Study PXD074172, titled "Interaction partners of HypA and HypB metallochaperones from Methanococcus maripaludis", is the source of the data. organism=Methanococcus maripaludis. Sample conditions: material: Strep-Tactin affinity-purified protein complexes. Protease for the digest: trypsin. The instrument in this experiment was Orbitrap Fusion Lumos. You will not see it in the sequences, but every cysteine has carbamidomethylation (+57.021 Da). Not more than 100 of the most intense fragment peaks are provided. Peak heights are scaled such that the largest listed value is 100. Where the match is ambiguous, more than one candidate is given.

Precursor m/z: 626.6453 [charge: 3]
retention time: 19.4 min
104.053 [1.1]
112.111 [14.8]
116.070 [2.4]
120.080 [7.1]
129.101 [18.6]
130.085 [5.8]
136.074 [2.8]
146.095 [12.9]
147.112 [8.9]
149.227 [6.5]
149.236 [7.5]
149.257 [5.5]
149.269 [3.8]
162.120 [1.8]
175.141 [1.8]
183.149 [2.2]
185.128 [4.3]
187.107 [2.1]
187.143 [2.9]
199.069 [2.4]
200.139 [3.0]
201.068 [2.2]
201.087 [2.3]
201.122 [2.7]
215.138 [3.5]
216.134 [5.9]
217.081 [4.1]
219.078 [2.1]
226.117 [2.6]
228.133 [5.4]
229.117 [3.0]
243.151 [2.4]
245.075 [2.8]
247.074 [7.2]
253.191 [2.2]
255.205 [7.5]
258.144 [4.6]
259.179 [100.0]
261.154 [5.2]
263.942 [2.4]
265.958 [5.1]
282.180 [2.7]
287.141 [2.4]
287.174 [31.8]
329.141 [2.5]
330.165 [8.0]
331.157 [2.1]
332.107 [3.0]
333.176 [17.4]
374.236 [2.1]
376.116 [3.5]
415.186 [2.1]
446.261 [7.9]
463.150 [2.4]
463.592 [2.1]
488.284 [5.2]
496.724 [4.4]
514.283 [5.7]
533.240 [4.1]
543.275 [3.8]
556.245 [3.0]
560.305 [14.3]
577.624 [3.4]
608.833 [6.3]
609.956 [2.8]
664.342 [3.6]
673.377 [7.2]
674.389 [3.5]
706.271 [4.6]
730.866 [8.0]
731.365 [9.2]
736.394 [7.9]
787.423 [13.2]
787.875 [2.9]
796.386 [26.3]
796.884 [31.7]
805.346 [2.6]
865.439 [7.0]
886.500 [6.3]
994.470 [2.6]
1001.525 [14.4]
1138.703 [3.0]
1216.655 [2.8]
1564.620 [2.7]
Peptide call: [Delta:H(2)C(2)]-FLMDESKDVNINIGEK
How sure: favoured
Marked peaks: [(104.053, "immonium M"), (120.080, "immonium F"), (129.101, "y1-18"), (130.085, "y1-17"), (146.095, "a1"), (147.112, "y1"), (200.139, "int. NI-28"), (216.134, "int. SK"), (217.081, "int. ES"), (219.078, "int. MD-28"), (228.133, "int. NI"), (245.075, "int. DE"), (247.074, "int. MD"), (258.144, "y2-18"), (259.179, "a2"), (287.174, "b2"), (332.107, "int. DES"), (333.176, "y3"), (376.116, "int. MDE"), (446.261, "y4"), (463.150, "int. MDES"), (496.724, "b8^2+"), (533.240, "b4"), (543.275, "y5-17"), (560.305, "y5"), (608.833, "y11^2+"), (664.342, "y12-18^2+"), (673.377, "y6"), (730.866, "y13^2+"), (731.365, "y13^2+ isotope"), (787.423, "y7"), (787.875, "y14-17^2+"), (796.386, "y14^2+"), (796.884, "y14^2+ isotope"), (886.500, "y8"), (1001.525, "y9"), (1216.655, "y11")]